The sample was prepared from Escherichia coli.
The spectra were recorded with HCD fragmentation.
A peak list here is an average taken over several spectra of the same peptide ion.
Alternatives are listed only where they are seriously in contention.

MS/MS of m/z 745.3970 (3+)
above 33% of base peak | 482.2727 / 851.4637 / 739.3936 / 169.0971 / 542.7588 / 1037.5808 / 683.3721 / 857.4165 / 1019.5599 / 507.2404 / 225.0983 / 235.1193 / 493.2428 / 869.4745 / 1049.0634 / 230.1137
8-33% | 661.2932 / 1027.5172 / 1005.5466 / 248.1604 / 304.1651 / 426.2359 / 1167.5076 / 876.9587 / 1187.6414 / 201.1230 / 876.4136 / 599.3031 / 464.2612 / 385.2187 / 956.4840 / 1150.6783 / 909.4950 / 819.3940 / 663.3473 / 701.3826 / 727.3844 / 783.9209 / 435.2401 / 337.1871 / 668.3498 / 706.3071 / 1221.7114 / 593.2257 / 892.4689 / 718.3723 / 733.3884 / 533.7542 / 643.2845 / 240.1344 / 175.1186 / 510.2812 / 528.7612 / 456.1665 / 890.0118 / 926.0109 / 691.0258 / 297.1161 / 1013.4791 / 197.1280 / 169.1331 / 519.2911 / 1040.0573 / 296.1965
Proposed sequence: HSC[Carbamidomethyl]AHLLGHAIKQLWPHTK (prob. 99%)
Modifications: carbamidomethylation on C3
Explained intensity: 53%
From protein: Threonine--tRNA ligase (thrS, P0A8M3)
Order taken from the database: C3-A4, T18-K19
Fragment annotation:
248.1604 y2 +TK
385.2187 y3 +H
482.2727 y4 +P
668.3498 y5 +W
909.4950 y7 +QL
1037.5808 y8 +K
1150.6783 y9 +I
1221.7114 y10 +A
890.0118 y15^2+
1005.5466 y17^2+ +C[Carbamidomethyl]A
1049.0634 y18^2+ +S
225.0983 b2 +HS
456.1665 b4 +C[Carbamidomethyl]A
593.2257 b5 +H
297.1161 b5^2+
706.3071 b6 +L
819.3940 b7 +L
876.4136 b8 +G
1013.4791 b9 +H
507.2404 b9^2+
542.7588 b10^2+ +A
599.3031 b11^2+ +I
663.3473 b12^2+ +K
727.3844 b13^2+ +Q
783.9209 b14^2+ +L
876.9587 b15^2+ +W
464.2612 y4-18
892.4689 y7-17
1040.0573 y18-18^2+
533.7542 b10-18^2+
718.3723 b13-18^2+
739.3936 precursor-18^3+
235.1193 internal PH